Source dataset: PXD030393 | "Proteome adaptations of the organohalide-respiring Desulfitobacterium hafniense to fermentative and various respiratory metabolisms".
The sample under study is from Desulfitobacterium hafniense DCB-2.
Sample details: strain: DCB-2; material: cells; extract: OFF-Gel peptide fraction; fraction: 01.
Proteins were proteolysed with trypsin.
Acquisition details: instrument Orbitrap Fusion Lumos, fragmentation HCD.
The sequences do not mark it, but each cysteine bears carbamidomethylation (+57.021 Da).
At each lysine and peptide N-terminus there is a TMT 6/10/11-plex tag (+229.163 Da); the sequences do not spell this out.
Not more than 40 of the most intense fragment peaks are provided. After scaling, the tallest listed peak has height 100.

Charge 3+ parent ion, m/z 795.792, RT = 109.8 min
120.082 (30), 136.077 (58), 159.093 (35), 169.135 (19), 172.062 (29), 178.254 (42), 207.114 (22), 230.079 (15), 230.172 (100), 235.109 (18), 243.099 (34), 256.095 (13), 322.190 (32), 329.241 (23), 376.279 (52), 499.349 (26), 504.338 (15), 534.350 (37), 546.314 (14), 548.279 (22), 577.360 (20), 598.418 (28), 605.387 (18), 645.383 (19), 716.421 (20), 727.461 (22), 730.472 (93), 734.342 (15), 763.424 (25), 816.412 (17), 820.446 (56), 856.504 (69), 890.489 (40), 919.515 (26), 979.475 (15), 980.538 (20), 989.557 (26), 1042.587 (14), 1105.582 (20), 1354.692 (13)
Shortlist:
#1 GLVVEEWGGDTIAVPVSAK 0.90
Modified residues: only the fixed ones | Protein's organism: Desulfitobacterium hafniense | Cleavage: one end was not made by the enzyme | Order taken from the database: G1-V3, G8-V14, P15-V16, S17-A18
Identified fragments: 230.172 -> whole tag; 730.472 -> y5; 856.504 -> b6; 376.279 -> y1; 534.350 -> y3; 159.093 -> imm. W; 598.418 -> b4; 499.349 -> b3; 727.461 -> b5; 230.079 -> internal-GGD; 1042.587 -> b7; 1354.692 -> b11-H2O